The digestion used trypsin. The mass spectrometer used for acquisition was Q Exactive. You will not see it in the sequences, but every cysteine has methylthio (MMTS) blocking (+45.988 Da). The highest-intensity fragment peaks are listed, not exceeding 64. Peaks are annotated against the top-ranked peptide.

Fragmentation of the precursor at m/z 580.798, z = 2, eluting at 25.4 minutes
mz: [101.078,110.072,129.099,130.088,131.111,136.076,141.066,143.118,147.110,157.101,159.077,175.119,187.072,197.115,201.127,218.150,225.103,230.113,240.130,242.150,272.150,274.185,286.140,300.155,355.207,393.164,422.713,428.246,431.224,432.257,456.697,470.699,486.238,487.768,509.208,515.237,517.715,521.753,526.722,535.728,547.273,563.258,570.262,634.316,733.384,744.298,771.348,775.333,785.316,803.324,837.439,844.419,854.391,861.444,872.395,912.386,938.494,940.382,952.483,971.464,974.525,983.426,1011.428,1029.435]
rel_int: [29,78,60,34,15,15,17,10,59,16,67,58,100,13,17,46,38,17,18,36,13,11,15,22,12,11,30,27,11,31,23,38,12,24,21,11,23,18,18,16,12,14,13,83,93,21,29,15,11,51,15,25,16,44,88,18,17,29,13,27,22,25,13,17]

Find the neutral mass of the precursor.
(m/z − 1.00728) × 2 = 1159.581 Da.

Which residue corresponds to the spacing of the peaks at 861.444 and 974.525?
They sit 113.081 apart, and that matches leucine or isoleucine (L/I) (residue mass 113.084).

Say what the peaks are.
  159.077 a2
  175.119 y1
  187.072 b2
  300.155 b3
  422.713 y7-NH3++
  431.224 y7++
  432.257 y3
  487.768 y8++
  634.316 y5
  733.384 y6
  844.419 y7-NH3
  861.444 y7
  974.525 y8

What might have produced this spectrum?
1. GELQVSDKER (0.99)

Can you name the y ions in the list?
y1, y3, y5, y6, y7 and y8.

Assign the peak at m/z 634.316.
Peak at m/z 634.316, assigned y5: the last 5 residues (SDKER), charge 1+.

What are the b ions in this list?
b2 and b3.

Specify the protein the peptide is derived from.
Ribosome maturation protein SBDS (SBDS, Q5ZIY4), residues 91 to 100.